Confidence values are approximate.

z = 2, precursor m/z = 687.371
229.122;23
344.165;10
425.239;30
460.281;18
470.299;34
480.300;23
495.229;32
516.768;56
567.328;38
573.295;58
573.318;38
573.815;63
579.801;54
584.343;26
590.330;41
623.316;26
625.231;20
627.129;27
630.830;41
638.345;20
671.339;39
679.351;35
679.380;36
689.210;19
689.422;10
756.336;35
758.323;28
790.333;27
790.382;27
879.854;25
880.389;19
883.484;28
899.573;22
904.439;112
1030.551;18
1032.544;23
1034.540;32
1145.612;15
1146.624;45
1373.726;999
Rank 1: VEIKNNSELEAK
Confidence: fairly high
Chemical formula: C58H100N16O22
Bond coverage: 5 of 11
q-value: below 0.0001
Peak annotations:
b2	229.122
y4	460.281
b4	470.299
y9 2+	516.768
y10 2+	573.318
b5	584.343
y7	790.382
y8	904.439
y9	1032.544
y10	1145.612
p	1373.726

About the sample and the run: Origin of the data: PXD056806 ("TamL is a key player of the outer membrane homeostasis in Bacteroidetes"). Species sampled: Flavobacterium johnsoniae. Recorded for this sample: medium: CYE medium. Digestion of the proteins employed trypsin. Spectra from timsTOF Pro.